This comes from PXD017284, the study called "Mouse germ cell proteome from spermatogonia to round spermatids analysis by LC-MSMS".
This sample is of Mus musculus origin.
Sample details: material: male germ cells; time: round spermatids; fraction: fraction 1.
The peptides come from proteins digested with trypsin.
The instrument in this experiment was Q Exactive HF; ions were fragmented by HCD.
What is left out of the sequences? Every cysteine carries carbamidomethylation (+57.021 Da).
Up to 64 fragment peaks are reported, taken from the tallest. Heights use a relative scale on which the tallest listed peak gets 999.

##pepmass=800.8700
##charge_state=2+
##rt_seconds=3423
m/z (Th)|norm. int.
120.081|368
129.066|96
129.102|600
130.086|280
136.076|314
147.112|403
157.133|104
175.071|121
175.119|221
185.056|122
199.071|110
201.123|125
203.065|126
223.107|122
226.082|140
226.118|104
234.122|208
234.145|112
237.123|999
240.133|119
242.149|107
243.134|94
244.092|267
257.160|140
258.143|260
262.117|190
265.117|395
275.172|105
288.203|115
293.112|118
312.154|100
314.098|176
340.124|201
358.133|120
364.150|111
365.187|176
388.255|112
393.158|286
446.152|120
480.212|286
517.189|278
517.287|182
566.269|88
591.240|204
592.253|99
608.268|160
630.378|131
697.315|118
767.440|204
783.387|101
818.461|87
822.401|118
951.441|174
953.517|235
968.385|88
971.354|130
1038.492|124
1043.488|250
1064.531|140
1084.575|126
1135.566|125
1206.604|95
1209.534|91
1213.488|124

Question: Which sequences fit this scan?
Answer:
* DSENAMWHIEIQK (prob. 99%)

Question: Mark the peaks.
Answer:
ion	m/z
y(1)	147.11
y(2)	275.17
y(3)	388.26
y(5)	630.38
y(6)	767.44
y(7)	953.52
y(8)	1084.58
b(2)	203.07
b(4)	446.15
b(5)	517.19
b(8)	971.35
b(10)	1213.49
y(1)-H2O	129.10
y(1)-NH3	130.09
y(2)-H2O	257.16
y(2)-NH3	258.14
b(2)-H2O	185.06
b(3)-H2O	314.10
a(2)	175.07
int. WHIE	566.27